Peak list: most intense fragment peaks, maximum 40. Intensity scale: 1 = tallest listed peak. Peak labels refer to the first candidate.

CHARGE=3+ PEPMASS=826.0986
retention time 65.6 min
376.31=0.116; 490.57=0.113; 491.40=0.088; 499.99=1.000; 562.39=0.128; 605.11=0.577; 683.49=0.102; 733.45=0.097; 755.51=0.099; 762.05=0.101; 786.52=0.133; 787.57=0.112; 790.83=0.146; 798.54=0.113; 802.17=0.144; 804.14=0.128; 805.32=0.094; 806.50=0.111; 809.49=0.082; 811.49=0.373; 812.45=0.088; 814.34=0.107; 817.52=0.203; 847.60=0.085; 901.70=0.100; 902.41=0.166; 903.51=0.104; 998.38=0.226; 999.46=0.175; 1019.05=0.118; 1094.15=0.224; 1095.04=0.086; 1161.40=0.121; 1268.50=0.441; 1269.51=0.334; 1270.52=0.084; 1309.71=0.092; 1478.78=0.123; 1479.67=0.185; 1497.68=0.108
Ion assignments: 376.31 is y1; 562.39 is y3; 786.52 is y5; 901.70 is y6; 998.38 is y7; 499.99 is y7++; 605.11 is y9++; 733.45 is b4; 1268.50 is b9; 683.49 is b10++; 1478.78 is b11; 999.46 is y7 M+1; 1269.51 is b9 M+1
Best match: (tmt)-FVEQLGSYDPLPN(deam)SHGEK(tmt) (confident, 98%)
Mods: a TMT 6/10/11-plex tag on the N-terminus, deamidation on N13 and a TMT 6/10/11-plex tag on K18
Theoretical neutral mass: 2475.2687 Da
Error: +2.1 ppm
Intensity explained: 51%
Bond coverage: 8 of 17
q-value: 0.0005
Source protein: Small ribosomal subunit protein bS16m (Mrps16, Q9CPX7)
Location: 47-64
Measured neutral mass: 2475.274 Da
Order not shown by the fragments: F1-Q4, L5-D9, S14-H15, G16-E17

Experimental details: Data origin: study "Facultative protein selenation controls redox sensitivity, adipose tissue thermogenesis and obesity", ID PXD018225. Derived from Mus musculus. Protease for the digest: trypsin. MS instrument: LTQ Orbitrap Velos | fragmentation: CID. Low-resolution MS/MS; allow 0.5 m/z on fragment masses.